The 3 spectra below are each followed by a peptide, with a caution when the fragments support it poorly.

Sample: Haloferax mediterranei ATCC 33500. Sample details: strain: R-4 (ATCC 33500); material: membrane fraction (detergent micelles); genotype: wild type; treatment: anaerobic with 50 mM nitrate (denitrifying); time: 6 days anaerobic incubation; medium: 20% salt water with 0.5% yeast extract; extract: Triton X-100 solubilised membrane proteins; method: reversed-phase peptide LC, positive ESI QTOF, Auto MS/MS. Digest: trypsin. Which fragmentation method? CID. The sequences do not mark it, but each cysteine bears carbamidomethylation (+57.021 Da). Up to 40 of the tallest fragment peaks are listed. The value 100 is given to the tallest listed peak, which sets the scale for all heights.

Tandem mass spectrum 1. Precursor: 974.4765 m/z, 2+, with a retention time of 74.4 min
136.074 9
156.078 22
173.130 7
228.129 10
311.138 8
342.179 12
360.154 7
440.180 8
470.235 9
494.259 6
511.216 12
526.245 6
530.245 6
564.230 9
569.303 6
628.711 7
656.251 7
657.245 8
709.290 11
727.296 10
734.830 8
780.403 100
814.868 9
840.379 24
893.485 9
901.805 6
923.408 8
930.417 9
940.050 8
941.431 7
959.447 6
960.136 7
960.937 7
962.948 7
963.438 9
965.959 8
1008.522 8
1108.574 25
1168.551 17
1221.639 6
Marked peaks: imm(Y) 136.074 | y1 156.078 | b2 311.138 | y3 342.179 | b3 440.180 | y4 470.235 | y5 569.303 | b5 656.251 | b6-18 709.290 | b6 727.296 | y7 780.403 | b7 840.379 | y8 893.485 | b8-18 923.408 | b8 941.431 | p-17^2 965.959 | y10 1108.574 | b10 1168.551 | y11 1221.639
Match: YFETDAITNIPNVQSVH (prob. 99%)
Elemental formula: C87H130N22O29
Protein match: Nitrous-oxide reductase (nosZ, I3R9L6)
Measured neutral mass: 1946.938 Da

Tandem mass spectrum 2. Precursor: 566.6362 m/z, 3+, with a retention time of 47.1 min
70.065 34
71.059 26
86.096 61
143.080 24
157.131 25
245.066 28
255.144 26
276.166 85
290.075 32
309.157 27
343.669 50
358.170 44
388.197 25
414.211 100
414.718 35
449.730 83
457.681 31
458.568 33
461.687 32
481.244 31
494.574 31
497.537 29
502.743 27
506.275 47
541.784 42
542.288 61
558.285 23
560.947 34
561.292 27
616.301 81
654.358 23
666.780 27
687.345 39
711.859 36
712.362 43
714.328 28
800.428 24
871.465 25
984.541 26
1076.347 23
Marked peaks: imm(P) 70.065 | imm(L/I) 86.096 | y2 276.166 | b7^2 414.211 | b8^2 449.730 | b9^2 506.275 | b10^2 541.784 | p-17^3 560.947 | y5 616.301 | b12^2 654.358 | y6 687.345 | b13^2 711.859 | b13^2 M+1 712.362 | b6 714.328 | y7 800.428 | y8 871.465 | y9 984.541
Match: PEHNVHLALAPQDTR (prob. 90%)
Elemental formula: C73H116N24O23
Protein match: Nitrous-oxide reductase (nosZ, I3R9L6)
Measured neutral mass: 1696.887 Da

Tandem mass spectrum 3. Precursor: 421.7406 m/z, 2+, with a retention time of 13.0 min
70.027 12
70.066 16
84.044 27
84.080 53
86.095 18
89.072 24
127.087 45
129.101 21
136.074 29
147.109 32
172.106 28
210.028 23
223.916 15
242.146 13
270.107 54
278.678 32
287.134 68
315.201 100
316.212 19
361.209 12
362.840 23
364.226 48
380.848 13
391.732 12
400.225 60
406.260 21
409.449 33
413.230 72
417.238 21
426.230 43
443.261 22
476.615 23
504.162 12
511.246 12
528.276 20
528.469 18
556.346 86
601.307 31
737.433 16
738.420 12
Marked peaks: imm(P) 70.066 | imm(Q-17) 84.044 | imm(K-17) 84.080 | imm(L/I) 86.095 | y1-18 129.101 | b2-17 270.107 | y5^2 278.678 | b2 287.134 | y3 315.201 | y6^2 364.226 | b3 400.225 | p-17^2 413.230 | y4-17 426.230 | y4 443.261 | b4-17 511.246 | b4 528.276 | y5 556.346
Match: DK[Carbamyl]IQPAK (prob. 75%); alternatively [Carbamyl]-DKIQPAK (prob. 15%)
Protein match: Nitrous-oxide reductase (nosZ, I3R9L6)
Measured neutral mass: 841.467 Da